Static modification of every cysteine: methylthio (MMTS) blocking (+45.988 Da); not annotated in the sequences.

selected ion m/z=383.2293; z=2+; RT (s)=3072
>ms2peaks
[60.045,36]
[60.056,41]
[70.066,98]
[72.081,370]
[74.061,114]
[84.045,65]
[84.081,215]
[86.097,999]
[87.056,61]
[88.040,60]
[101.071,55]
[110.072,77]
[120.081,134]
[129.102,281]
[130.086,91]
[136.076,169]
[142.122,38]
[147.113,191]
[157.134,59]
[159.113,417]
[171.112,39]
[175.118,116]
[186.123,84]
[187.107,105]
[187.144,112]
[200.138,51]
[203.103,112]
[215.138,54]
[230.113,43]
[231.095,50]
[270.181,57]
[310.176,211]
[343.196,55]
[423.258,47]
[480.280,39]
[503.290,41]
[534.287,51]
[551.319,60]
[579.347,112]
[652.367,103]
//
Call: SVVAVYK
Assignment confidence: very strong
Mods: none
Precursor mass error: +1.1 ppm
Cleavages seen: 4 of 6
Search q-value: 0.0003
Protein match: Actin-related protein 2/3 complex subunit 1 (ARC40, P38328)
Organism: Saccharomyces cerevisiae
Measured neutral mass: 764.444 Da
Marked peaks: a1 = 60.05 | immonium V = 72.08 | immonium K-NH3 = 84.08 | y1-H2O = 129.10 | y1-NH3 = 130.09 | immonium Y = 136.08 | y1 = 147.11 | a2 = 159.11 | b2 = 187.11 | int. VVA = 270.18 | y2 = 310.18 | y4 = 480.28 | y5 = 579.35

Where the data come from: Sample: Saccharomyces cerevisiae. Proteins were digested with trypsin. Instrument for these spectra: Q Exactive.